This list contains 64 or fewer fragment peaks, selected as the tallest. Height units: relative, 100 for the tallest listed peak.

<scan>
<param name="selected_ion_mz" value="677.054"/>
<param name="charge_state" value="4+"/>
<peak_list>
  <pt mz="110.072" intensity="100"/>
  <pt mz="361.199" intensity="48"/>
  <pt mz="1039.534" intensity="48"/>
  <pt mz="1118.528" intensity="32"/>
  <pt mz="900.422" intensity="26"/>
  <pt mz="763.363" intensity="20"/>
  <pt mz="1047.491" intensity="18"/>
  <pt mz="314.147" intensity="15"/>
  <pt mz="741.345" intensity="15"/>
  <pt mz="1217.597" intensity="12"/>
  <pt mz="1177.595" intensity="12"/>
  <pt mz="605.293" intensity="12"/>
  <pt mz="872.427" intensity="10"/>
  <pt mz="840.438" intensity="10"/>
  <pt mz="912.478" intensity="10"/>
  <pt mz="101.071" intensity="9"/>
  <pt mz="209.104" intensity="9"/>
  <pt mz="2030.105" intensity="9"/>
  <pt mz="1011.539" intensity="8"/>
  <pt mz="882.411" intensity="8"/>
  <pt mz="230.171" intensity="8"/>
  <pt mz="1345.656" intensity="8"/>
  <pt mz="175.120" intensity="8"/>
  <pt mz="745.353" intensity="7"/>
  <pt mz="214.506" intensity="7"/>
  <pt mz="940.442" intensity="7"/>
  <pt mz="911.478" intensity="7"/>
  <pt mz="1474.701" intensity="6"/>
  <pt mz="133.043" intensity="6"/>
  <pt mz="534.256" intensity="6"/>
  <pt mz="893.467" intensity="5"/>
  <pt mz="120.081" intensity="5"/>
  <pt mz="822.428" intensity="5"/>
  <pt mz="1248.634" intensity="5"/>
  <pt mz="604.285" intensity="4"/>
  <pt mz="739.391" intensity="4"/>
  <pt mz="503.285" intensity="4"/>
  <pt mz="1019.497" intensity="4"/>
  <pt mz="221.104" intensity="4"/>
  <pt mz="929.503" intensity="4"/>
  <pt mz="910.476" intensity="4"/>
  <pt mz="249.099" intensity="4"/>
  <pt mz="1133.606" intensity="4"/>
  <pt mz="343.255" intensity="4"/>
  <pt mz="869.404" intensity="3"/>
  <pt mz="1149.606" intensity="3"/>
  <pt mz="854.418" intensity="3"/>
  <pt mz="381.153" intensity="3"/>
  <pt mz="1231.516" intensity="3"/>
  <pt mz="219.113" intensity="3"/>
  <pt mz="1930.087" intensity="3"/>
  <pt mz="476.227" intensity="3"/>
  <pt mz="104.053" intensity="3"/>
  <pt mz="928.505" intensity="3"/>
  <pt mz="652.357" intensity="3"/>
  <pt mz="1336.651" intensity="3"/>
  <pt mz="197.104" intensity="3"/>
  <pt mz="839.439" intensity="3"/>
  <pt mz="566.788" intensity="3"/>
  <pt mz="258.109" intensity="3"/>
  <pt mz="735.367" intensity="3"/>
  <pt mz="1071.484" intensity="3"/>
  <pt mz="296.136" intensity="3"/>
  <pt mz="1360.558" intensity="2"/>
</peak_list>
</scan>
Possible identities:
1. (tmt)-SGC(cam)AASHFAVQEC(cam)MAQHQDWR [99%]
Mods: a TMT 6/10/11-plex tag on the N-terminus, carbamidomethylation on C3 and carbamidomethylation on C13; Calculated monoisotopic mass: 2704.1896 Da; Share of listed intensity explained: 67%; Bonds covered: 17 of 20; Source protein: Cytochrome c oxidase assembly factor 4 homolog, mitochondrial (COA4, Q9NYJ1); Protein's organism: Homo sapiens; Observed mass: 2704.187 Da; Residues whose order the peaks leave open: S1-C3, A5-S6
Annotation: 101.07 Imm-Q; 104.05 Imm-M; 110.07 Imm-H; 120.08 Imm-F; 133.04 Imm-C(cam); 175.12 y1; 219.11 FA internal; 230.17 cleaved tag; 258.11 QE internal; 296.14 ASH internal; 361.20 y2; 381.15 HQD internal; 476.23 y3; 534.26 b3; 604.29 y4; 605.29 b4; 735.37 a6; 741.35 y5; 745.35 b6-H2O; 763.36 b6; 869.40 y6; 872.43 a7; 882.41 b7-H2O; 900.42 b7; 940.44 y7; 1019.50 a8; 1047.49 b8; 1071.48 y8; 1118.53 b9; 1217.60 b10; 1231.52 y9; 1345.66 b11; 1360.56 y10; 1474.70 b12

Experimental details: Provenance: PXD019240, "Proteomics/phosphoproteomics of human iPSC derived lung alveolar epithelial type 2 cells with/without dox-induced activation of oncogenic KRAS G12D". Species sampled: Homo sapiens. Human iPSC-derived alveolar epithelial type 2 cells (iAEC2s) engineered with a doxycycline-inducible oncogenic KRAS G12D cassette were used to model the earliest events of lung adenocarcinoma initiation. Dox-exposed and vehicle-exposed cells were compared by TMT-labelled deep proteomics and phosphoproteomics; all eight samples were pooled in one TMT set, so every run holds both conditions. Experimental condition: strain: iPSC line with NKX2-1 GFP and SFTPC tdTomato reporters; material: iPSC-derived alveolar epithelial type 2 cells; genotype: doxycycline-inducible KRAS G12D in AAVS1; extract: whole proteome; tmt mix: doxycycline vs vehicle. Peptides were generated by digestion with trypsin. The instrument was Q Exactive HF-X. These are deconvoluted peaks, so an ion of higher charge, the precursor included, can appear at its 1+ m/z.